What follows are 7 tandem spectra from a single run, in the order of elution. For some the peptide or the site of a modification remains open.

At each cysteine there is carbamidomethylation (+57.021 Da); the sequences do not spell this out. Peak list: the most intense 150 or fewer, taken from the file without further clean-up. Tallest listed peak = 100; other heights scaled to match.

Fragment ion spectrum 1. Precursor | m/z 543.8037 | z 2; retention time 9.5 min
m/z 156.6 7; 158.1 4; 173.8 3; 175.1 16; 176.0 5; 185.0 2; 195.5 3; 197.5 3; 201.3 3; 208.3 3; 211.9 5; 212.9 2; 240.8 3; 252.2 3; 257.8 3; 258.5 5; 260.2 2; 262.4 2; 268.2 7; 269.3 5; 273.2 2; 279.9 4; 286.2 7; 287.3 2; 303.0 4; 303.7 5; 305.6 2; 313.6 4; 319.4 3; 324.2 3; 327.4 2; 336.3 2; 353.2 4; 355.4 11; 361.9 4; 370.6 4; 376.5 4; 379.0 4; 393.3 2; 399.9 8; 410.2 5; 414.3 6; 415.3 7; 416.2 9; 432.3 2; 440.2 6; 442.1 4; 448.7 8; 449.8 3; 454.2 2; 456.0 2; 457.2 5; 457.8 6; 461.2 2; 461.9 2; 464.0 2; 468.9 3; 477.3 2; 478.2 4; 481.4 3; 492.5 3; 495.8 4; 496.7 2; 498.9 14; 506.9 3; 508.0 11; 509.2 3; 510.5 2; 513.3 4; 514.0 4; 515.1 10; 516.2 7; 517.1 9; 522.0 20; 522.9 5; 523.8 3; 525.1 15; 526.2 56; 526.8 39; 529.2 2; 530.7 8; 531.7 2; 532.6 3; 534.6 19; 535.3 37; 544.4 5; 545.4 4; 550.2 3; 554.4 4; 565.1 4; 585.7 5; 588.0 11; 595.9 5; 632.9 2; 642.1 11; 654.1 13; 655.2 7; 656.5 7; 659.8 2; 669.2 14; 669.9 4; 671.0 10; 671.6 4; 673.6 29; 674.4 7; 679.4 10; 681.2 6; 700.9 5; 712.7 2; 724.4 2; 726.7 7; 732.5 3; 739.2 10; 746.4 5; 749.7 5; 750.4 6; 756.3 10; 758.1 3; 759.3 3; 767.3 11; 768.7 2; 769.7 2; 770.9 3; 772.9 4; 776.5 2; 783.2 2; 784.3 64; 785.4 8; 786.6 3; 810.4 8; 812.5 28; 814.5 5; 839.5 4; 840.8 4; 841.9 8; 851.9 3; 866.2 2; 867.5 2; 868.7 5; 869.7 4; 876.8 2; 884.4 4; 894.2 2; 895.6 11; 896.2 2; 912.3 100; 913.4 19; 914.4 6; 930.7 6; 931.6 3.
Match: GVTREQIQR
How sure: probable, 85%
Mods: none | Calculated mass: 1085.5942 Da | Protein's organism: Trichococcus patagoniensis
Explained peaks: 175.1 = y1; 416.2 = y3; 515.1 = y8++ or a5; 525.1 = b5-H2O; 534.6 = precursor-H2O++; 654.1 = b6-NH3; 756.3 = a7; 767.3 = b7-NH3; 784.3 = b7; 785.4 = b7 M+1; 912.3 = b8; 913.4 = b8 M+1

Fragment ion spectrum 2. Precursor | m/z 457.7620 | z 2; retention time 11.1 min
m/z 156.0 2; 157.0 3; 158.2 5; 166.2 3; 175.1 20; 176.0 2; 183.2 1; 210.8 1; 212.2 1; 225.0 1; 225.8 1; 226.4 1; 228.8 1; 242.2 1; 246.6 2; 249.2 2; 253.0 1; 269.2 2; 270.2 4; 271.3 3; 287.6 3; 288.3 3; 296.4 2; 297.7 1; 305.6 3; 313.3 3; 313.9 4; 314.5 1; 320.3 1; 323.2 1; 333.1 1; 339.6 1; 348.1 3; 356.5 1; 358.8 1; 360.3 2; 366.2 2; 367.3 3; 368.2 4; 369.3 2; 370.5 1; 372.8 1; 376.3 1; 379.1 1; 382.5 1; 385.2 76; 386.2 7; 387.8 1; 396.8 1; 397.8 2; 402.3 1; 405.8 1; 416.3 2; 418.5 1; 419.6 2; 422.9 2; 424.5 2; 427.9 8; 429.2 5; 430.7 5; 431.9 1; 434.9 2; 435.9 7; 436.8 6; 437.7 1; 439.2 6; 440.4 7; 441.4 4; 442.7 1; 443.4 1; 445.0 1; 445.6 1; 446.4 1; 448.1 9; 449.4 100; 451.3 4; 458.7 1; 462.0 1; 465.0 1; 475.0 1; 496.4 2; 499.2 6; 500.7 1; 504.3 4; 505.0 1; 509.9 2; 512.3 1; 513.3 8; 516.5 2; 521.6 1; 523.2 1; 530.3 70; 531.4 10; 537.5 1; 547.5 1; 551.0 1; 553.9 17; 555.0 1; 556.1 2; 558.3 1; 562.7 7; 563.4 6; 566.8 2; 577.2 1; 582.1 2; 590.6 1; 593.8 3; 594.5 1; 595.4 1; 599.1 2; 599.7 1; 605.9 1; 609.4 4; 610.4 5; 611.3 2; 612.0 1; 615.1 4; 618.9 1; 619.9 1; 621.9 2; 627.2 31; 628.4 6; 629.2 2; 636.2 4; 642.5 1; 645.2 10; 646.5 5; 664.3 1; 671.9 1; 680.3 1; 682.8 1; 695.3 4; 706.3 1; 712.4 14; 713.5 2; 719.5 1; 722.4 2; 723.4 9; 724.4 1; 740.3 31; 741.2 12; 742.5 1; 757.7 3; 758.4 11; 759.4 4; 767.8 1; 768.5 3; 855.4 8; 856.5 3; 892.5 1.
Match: RIDNQLR
How sure: probable, 90%
Mods: none | Calculated mass: 913.5094 Da | Protein's organism: Trichococcus patagoniensis
Explained peaks: 175.1 = y1; 368.2 = b3-NH3; 385.2 = b3; 386.2 = b3 M+1; 416.3 = y3; 499.2 = b4; 513.3 = y4-NH3; 530.3 = y4; 531.4 = y4 M+1; 609.4 = b5-H2O; 627.2 = b5; 645.2 = y5; 712.4 = a6; 723.4 = b6-NH3; 724.4 = b6-NH3 M+1; 740.3 = b6; 741.2 = b6 M+1; 758.4 = y6; 759.4 = y6 M+1

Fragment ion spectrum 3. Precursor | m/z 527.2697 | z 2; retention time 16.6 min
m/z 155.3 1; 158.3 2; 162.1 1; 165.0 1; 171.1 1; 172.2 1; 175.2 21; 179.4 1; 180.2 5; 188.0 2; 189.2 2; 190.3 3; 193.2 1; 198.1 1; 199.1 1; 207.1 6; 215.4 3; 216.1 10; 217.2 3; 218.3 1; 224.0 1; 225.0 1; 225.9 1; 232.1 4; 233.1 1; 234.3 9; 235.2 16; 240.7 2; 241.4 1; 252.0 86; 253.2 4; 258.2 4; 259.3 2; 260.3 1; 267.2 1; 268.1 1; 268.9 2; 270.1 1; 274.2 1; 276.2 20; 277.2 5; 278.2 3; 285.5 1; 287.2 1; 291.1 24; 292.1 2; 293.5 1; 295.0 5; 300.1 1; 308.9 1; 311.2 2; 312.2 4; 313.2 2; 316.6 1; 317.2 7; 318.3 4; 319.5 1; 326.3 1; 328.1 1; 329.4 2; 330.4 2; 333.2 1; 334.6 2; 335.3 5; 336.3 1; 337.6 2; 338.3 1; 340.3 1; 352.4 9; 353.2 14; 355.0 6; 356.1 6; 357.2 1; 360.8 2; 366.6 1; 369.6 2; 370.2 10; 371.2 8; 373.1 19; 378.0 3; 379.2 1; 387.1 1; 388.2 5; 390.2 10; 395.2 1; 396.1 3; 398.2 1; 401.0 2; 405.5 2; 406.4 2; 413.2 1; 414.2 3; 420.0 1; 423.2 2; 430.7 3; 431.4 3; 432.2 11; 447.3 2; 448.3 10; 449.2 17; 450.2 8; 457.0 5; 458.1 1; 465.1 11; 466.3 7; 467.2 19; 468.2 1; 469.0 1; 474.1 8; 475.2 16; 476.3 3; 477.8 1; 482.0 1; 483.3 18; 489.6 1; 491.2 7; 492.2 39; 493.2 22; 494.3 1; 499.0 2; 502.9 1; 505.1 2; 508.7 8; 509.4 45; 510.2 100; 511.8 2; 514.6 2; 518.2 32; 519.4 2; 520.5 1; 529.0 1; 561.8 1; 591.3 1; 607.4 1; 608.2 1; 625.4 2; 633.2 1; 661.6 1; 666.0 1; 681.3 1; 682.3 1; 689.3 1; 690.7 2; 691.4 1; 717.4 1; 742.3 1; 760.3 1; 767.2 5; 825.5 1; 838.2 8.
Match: NTATYNLTR
How sure: outside chance, 35%
Explained peaks: 175.2 = y1; 216.1 = b2; 252.0 = y4++; 258.2 = y2-H2O; 276.2 = y2; 370.2 = b4-H2O; 388.2 = b4; 518.2 = precursor-H2O++

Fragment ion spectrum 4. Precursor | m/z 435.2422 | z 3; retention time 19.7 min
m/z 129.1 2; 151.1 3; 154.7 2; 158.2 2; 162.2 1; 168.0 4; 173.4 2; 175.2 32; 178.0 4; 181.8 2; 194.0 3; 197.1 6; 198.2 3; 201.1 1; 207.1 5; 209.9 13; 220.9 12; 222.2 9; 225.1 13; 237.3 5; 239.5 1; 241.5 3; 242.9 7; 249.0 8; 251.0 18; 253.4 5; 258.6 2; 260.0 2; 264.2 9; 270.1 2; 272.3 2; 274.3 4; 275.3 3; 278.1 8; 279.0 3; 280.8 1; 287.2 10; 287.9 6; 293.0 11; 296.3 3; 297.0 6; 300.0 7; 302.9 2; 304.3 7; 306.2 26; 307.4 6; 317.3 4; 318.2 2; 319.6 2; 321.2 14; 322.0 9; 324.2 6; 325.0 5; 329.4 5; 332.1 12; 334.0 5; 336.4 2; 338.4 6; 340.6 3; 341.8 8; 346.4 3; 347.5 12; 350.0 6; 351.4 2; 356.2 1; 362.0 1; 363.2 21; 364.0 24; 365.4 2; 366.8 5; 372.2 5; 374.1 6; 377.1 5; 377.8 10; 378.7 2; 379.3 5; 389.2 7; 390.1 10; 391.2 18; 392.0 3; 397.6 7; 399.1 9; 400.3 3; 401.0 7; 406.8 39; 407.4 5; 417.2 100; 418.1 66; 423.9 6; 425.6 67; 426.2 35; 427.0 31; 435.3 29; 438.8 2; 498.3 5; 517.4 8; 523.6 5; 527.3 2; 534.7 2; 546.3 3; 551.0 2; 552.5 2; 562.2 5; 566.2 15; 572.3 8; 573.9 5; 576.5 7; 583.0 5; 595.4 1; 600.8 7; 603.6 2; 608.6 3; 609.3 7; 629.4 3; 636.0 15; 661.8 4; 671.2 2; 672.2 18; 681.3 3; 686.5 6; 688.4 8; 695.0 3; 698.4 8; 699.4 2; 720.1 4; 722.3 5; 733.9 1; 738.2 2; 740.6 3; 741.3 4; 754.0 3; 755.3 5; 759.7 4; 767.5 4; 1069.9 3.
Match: no reliable match

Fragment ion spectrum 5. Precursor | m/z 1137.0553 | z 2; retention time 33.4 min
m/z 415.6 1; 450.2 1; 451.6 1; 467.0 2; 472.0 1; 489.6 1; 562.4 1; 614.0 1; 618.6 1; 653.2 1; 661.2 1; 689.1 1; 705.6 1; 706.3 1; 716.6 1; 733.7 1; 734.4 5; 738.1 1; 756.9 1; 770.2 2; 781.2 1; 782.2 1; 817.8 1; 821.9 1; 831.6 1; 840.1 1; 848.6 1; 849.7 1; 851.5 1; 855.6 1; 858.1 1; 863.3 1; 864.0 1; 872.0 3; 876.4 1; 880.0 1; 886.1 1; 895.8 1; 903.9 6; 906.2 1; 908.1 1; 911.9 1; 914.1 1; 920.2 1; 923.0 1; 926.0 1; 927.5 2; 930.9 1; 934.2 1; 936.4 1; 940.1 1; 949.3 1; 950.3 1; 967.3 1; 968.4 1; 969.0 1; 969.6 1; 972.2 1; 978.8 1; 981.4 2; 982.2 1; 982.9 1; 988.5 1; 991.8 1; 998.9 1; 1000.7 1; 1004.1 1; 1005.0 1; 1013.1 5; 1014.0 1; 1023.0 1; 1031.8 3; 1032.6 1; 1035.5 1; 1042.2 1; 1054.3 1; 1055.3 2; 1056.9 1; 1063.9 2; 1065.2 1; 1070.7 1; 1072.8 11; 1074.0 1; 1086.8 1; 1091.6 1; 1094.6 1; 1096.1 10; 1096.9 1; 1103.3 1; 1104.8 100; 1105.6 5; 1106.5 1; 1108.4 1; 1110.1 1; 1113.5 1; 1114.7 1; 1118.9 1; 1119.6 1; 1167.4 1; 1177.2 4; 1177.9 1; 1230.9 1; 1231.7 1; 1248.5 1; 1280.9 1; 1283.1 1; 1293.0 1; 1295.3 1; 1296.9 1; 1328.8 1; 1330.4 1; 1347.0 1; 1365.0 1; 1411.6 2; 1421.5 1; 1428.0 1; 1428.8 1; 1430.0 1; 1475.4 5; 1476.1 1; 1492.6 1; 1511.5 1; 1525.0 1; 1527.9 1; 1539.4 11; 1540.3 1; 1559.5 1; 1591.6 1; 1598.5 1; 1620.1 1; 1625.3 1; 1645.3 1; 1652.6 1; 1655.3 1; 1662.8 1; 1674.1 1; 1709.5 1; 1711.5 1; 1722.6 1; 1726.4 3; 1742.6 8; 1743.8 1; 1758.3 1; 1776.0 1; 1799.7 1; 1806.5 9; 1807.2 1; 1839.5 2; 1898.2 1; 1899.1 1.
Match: ANSGHPGLPM(ox)GAAPM(ox)AYALWTK
How sure: probable, 90%
Mods: oxidation on M10 and oxidation on M15 | Calculated mass: 2272.0769 Da
Explained peaks: 467.0 = b5; 903.9 = y17++; 981.4 = y8-H2O; 982.2 = y8-H2O M+1; 1013.1 = b20++; 1096.1 = y9; 1096.9 = y9 M+1; 1177.2 = b13; 1475.4 = b16-NH3; 1539.4 = y14; 1540.3 = y14 M+1; 1726.4 = b18; 1806.5 = y17

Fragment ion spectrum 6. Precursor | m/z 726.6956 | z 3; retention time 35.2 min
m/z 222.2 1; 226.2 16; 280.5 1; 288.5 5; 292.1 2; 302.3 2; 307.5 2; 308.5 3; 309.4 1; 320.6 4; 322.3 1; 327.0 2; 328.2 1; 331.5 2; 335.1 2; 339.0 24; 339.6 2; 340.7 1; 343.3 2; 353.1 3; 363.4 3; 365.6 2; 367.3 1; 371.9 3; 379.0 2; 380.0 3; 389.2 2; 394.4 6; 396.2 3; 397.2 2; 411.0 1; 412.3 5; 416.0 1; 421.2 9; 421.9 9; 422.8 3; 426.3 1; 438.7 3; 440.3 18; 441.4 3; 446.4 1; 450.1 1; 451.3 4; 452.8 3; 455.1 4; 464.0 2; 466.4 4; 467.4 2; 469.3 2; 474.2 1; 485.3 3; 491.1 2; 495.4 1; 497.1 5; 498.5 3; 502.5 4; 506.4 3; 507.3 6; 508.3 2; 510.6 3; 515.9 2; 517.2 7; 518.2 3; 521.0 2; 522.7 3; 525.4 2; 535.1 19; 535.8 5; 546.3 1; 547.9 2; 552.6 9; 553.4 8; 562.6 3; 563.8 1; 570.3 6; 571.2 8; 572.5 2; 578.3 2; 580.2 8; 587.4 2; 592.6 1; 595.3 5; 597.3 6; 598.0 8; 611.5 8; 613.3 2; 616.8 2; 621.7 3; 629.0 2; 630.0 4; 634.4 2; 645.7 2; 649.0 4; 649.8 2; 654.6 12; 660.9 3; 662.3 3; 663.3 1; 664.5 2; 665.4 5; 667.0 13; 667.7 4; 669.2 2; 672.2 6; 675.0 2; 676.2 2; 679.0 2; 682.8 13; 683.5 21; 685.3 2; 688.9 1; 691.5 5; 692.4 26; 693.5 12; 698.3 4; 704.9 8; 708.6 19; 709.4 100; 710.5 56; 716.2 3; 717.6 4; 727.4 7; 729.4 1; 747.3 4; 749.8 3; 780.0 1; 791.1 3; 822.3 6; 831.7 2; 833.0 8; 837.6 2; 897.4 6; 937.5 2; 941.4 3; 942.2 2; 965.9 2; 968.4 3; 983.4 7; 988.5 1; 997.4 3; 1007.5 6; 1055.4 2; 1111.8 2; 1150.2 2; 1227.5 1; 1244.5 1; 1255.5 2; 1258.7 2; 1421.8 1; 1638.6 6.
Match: unidentified

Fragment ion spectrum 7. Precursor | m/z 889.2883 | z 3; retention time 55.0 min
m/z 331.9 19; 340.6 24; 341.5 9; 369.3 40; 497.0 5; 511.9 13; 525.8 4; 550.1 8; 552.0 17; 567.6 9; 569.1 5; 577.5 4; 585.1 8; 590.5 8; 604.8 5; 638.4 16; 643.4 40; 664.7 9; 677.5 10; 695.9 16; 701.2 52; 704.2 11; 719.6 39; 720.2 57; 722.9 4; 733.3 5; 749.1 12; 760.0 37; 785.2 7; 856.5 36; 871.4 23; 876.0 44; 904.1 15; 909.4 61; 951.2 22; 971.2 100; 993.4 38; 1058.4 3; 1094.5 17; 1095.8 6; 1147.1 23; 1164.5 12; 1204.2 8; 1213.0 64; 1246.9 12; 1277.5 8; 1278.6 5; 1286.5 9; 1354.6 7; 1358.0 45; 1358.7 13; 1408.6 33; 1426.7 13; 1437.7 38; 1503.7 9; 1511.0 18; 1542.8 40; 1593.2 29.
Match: unassigned

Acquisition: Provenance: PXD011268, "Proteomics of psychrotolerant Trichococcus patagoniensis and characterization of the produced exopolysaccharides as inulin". Sampled organism(s): Trichococcus patagoniensis. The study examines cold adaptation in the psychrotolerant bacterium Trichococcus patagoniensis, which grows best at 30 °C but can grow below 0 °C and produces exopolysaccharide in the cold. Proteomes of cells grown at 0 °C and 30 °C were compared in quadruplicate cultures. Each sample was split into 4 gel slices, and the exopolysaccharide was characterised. Recorded for this sample: strain: DSM 18806T; material: cells; treatment: growth at 30 °C; extract: French press lysate, in-gel tryptic digest; fraction: gel slice a. The protease used was trypsin. Spectra were acquired by CID fragmentation; the instrument was LTQ Orbitrap. Fragment m/z values are accurate only to about 0.5.